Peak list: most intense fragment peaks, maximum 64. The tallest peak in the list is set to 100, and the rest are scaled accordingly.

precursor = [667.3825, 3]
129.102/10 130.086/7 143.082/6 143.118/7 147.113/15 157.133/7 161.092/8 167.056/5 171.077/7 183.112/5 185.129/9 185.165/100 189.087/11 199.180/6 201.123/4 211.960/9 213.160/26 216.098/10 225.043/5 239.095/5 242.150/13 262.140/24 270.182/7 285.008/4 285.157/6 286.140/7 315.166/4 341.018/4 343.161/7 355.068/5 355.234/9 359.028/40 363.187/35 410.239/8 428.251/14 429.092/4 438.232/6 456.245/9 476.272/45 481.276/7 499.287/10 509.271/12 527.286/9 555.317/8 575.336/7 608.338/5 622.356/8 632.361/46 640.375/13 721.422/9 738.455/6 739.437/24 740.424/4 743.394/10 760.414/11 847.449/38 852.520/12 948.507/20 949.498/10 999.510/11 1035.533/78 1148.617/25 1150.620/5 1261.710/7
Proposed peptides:
1. VLN[Deamidated]GLGIAIISTSQGVLTDK: 0.95
PTMs: deamidation on N3; Chemical formula: C88H154N22O30; Bonds covered: 14 of 19; Source protein: Small ribosomal subunit protein uS8 (rpsH, P12879); Organism: Bacillus subtilis; Residues the ladder does not order: V1-L2, N3-G6, I7-A8
Assignments: 147.113 y1, 262.140 y2, 363.187 y3, 476.272 y4, 575.336 y5, 632.361 y6, 760.414 y7, 847.449 y8, 948.507 y9, 1035.533 y10, 1148.617 y11, 1261.710 y12, 213.160 b2, 555.317 b6, 739.437 b8, 852.520 b9, 129.102 y1-H2O, 130.086 y1-NH3, 743.394 y7-NH3, 509.271 y10-H2O 2+, 622.356 y12-H2O 2+, 721.422 b8-H2O, 185.165 a2, 157.133 internal IA-CO, 161.092 internal ST-CO, 171.077 internal ST-H2O, 183.112 internal IS-H2O, 185.129 internal IA, 189.087 internal ST, 201.123 internal IS, 216.098 internal SQ, 242.150 internal GIA, 270.182 internal GVL, 285.157 internal QGV, 286.140 internal LN[Deamidated]G, 343.161 internal N[Deamidated]GLG, 355.234 internal LGIA

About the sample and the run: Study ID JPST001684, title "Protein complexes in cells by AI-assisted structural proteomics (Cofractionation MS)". Species: Bacillus subtilis subsp. subtilis str. 168. Recorded for this sample: strain: 168. Proteins were subjected to digestion with trypsin. Recorded on Q Exactive.